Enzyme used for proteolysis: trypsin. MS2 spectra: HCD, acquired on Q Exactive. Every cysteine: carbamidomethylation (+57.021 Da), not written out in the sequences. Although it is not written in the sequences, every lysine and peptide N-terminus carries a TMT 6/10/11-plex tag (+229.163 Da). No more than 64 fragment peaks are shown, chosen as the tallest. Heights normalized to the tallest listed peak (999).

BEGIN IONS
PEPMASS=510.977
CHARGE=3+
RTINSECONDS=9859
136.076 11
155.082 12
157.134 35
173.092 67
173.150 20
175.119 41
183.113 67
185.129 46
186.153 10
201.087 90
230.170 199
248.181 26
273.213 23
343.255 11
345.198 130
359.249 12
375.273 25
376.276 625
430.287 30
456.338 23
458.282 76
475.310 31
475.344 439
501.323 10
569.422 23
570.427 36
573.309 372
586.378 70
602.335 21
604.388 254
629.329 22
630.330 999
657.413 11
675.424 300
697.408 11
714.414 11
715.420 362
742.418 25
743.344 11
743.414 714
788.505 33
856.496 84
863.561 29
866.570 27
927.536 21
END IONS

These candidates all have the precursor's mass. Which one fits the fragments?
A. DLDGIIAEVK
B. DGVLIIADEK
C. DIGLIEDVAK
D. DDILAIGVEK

The answer is A.

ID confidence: 99%
Assignments:
157.13: int IA-CO
173.09: int AE-CO
185.13: int IA
201.09: int AE
230.17: intact tag
345.20: b1
359.25: y1-NH3
376.28: y1
430.29: a2
458.28: b2
475.34: y2
573.31: b3
586.38: y3-H2O
602.34: a4
604.39: y3
630.33: b4
657.41: y4-H2O
675.42: y4
715.42: a5
743.41: b5
788.51: y5
856.50: b6
927.54: b7